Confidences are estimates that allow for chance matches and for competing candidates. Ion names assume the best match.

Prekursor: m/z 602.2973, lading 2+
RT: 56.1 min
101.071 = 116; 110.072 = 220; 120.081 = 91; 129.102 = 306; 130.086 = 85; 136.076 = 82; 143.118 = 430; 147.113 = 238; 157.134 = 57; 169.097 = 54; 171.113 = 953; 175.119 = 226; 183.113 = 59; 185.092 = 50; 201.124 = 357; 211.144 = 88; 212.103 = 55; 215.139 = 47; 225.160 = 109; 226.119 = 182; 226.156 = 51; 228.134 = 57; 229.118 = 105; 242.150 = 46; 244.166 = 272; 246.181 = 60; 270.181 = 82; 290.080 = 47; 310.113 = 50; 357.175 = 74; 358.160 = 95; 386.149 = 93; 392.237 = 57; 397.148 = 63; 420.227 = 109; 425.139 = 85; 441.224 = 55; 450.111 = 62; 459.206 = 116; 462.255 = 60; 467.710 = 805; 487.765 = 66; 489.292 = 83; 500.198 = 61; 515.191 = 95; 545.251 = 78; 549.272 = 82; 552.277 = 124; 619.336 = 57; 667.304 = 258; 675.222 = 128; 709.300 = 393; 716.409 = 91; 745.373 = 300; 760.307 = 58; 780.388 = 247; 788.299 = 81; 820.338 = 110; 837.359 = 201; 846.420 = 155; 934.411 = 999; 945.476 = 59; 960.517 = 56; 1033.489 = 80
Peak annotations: imm Q at 101.07 | y1-H2O at 129.10 | y1-NH3 at 130.09 | a2 at 143.12 | y1 at 147.11 | b2 at 171.11 | int(PQ) at 226.12 | b3 at 270.18 | int(C[Carbamidomethyl]E) at 290.08 | int(PQC[Carbamidomethyl]) at 386.15 | y3 at 420.23 | int(C[Carbamidomethyl]EC[Carbamidomethyl]) at 450.11 | y7++ at 467.71 | int(PQC[Carbamidomethyl]E) at 515.19 | y4 at 549.27 | int(PQC[Carbamidomethyl]EC[Carbamidomethyl]) at 675.22 | y5 at 709.30 | y6-NH3 at 820.34 | y6 at 837.36 | y7 at 934.41 | y8 at 1033.49
Candidates:
#1 AVVPQC[Carbamidomethyl]EC[Carbamidomethyl]LK | 0.99
Mods: carbamidomethylation on C6 and carbamidomethylation on C8 | Chemical formula: C50H86N14O16S2 | Calculated mass: 1202.5788 Da | Mass error: +1.1 ppm | Explained intensity: 55% | Bonds covered: 7 of 9 | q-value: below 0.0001 | From protein: Phosphoglycerate mutase (DPMN_164016, A0A9D4ESX3) | Residues: 147-156 | Neutral mass: 1202.580 Da | Stretches of unproven order: A1-V2, C8-L9

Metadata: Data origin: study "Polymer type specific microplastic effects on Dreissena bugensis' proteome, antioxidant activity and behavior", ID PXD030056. The material is from Dreissena rostriformis bugensis. Quagga mussels (Dreissena bugensis) were exposed for nine days to microplastic particles of polyamide, polyethylene terephthalate, polystyrene or polylactic acid, or to ground mussel shell as a natural particle control. Behaviour, antioxidant enzyme activity and the digestive gland proteome were compared between exposure groups. Sample conditions: material: digestive gland. The protease used was trypsin. Acquisition was done on Q Exactive HF-X.